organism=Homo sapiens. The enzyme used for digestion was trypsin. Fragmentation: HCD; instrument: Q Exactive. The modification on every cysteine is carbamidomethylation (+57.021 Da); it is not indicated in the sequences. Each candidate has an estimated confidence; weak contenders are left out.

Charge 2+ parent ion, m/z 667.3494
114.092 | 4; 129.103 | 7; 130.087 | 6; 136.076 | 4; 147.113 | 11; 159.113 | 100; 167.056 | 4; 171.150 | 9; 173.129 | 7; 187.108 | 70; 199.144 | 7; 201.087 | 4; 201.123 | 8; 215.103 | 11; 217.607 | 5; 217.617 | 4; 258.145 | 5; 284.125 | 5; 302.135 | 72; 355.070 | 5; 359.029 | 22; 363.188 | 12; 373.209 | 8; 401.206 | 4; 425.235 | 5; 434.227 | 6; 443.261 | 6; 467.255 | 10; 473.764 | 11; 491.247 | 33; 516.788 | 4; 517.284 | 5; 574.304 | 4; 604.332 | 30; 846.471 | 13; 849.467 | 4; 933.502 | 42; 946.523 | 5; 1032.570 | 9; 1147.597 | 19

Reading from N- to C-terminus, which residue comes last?
K (lysine).

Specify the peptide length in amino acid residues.
It contains 12 residues.

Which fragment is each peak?
147.11: y1, 363.19: y3, 434.23: y4, 491.25: y5, 604.33: y6, 846.47: y7, 933.50: y8, 467.26: y8^2+, 1032.57: y9, 516.79: y9^2+, 1147.60: y10, 574.30: y10^2+, 187.11: b2, 302.14: b3, 401.21: b4, 129.10: y1-H2O, 130.09: y1-NH3, 258.15: y2-H2O, 284.13: b3-H2O, 159.11: a2, 373.21: a4, 215.10: int(VD), 443.26: int(SK[GG]L)

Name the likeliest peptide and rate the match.
SVDVSK[GG]LGASEK 0.99

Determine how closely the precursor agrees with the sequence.
Calculated m/z 667.3515 implies an error of -3.2 ppm.

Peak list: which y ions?
y1, y3, y4, y5, y6, y7, y8, y9 and y10.

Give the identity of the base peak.
m/z 159.113 is due to a2, that is, the first 2 residues (SV), charge 1+, minus CO.